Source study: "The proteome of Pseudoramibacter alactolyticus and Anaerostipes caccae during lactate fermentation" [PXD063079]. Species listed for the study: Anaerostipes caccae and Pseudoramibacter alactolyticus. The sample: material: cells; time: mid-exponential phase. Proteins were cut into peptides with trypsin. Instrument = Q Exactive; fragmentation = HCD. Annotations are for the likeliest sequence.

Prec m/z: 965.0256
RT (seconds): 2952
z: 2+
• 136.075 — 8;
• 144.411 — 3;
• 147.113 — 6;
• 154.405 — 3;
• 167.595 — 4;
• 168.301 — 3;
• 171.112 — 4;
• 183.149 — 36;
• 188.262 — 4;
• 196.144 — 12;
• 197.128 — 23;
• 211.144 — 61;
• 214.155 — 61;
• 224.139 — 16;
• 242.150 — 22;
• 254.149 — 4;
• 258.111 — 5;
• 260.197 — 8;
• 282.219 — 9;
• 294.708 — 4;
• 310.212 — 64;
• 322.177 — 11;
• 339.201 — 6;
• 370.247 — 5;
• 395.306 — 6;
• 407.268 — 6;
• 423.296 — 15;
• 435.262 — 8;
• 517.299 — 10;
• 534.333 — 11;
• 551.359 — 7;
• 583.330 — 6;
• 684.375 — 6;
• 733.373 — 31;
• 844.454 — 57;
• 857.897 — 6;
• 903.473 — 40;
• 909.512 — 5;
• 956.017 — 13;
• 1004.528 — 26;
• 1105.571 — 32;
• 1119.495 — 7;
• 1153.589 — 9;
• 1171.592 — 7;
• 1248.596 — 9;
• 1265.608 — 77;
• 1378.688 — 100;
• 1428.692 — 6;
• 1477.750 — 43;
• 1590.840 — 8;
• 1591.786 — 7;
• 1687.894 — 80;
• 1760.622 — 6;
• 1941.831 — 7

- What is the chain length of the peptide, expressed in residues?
  It has 17 residues.

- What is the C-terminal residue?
  K = lysine.

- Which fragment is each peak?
  147.113 = y(1), 171.112 = int(GL), 183.149 = int(IP-CO), 211.144 = int(IP), 214.155 = a(2), 224.139 = b(2)-H2O, 242.150 = b(2), 260.197 = y(2), 310.212 = int(PLV), 322.177 = b(3)-NH3, 339.201 = b(3), 370.247 = y(3)-H2O, 423.296 = int(IPLV), 435.262 = b(4)-NH3, 517.299 = y(4), 534.333 = b(5)-NH3, 551.359 = b(5), 583.330 = int(PLVLC(cam)), 684.375 = int(PLVLC(cam)T), 733.373 = y(6), 844.454 = y(15)^2, 903.473 = y(8), 956.017 = precursor-H2O^2, 1004.528 = y(9), 1105.571 = y(10), 1265.608 = y(11), 1378.688 = y(12), 1477.750 = y(13), 1590.840 = y(14), 1687.894 = y(15)

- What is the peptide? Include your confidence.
  QIPLVLC(cam)TTGLSEEQLK (0.99)

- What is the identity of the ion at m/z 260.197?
  m/z 260.197 corresponds to y(2), i.e. the last 2 residues (LK), charge 1+.

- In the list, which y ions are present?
  y1, y2, y4, y6, y8, y9, y10, y11, y12, y13, y14 and y15.